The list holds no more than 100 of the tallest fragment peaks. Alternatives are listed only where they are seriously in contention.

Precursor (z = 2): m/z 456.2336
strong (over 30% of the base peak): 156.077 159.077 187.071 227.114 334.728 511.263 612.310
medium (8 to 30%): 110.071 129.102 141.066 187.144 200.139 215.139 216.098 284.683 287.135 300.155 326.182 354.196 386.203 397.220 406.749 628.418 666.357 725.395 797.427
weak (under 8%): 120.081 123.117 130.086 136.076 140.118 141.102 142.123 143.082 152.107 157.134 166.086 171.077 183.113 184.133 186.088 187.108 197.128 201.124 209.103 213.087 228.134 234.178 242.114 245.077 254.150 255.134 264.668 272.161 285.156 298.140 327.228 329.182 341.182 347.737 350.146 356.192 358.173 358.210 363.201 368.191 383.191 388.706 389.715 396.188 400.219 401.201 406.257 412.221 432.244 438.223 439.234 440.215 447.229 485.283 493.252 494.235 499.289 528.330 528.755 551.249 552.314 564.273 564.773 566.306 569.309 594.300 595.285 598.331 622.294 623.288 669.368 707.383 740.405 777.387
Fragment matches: 110.071 [immonium H] | 156.077 [y1] | 159.077 [a2] | 186.088 [internal-NA] | 187.071 [b2] | 187.144 [internal-LT-28] | 197.128 [internal-LT-18] | 209.103 [y2-18] | 215.139 [internal-LT] | 216.098 [internal-TN] | 227.114 [y2] | 272.161 [a3] | 285.156 [internal-NAV] | 287.135 [internal-TNA] | 300.155 [b3] | 326.182 [y3] | 329.182 [internal-LTN] | 354.196 [y7-18^2] | 356.192 [internal-NAVA] | 363.201 [y7^2] | 383.191 [b4-18] | 386.203 [internal-TNAV] | 389.715 [y8-18^2] | 397.220 [y4] | 400.219 [internal-ALTN] | 401.201 [b4] | 447.229 [precursor-18^2] | 494.235 [y5-17] | 511.263 [y5] | 594.300 [y6-18] | 595.285 [y6-17] | 612.310 [y6] | 707.383 [y7-18] | 725.395 [y7]
Sequence: DALTNAVAH (prob. 0.99)
Elemental formula: C38H62N12O14; Monoisotopic mass: 910.4508 Da; Mass error: +2.0 ppm; Matched intensity: 62%; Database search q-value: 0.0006; Protein: Hemoglobin subunit alpha (HBA1, P69905); Location: 65-73; Taxon: Homo sapiens; Order not shown by the fragments: D1-A2

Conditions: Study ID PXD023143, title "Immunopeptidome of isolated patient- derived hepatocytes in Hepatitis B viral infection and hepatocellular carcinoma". Taxon: Homo sapiens. Protease digestion: not performed. Recorded with HCD fragmentation (instrument: Orbitrap Fusion Lumos).